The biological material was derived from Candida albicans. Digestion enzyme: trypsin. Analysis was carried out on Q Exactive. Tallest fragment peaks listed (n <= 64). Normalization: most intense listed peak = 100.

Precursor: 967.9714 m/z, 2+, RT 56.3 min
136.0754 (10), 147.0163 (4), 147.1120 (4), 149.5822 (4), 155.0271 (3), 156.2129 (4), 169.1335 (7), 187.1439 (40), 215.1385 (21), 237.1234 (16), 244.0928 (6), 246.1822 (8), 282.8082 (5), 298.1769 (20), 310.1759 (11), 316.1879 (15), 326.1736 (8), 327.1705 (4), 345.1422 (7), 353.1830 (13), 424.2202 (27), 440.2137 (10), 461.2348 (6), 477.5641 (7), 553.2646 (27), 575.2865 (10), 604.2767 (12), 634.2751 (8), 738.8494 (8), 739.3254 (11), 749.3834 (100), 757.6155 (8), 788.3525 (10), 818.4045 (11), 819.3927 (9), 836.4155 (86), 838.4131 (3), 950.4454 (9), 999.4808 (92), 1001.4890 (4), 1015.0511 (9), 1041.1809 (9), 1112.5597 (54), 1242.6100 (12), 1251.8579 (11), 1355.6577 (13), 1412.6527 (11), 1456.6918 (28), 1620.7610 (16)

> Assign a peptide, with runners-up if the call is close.
TLTYTNELYSPVENYK, probability 99%

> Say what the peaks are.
[(136.0754, "immonium Y"), (147.1120, "y1"), (187.1439, "a2"), (215.1385, "b2"), (244.0928, "NE internal"), (298.1769, "b3-18"), (310.1759, "y2"), (316.1879, "b3"), (326.1736, "PVE internal"), (345.1422, "TNE internal"), (424.2202, "y3"), (440.2137, "PVEN internal"), (461.2348, "b4-18"), (553.2646, "y4"), (749.3834, "y6"), (818.4045, "y7-18"), (819.3927, "y7-17"), (836.4155, "y7"), (999.4808, "y8"), (1112.5597, "y9"), (1355.6577, "y11"), (1456.6918, "y12")]

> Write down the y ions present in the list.
y1, y2, y3, y4, y6, y7, y8, y9, y11 and y12.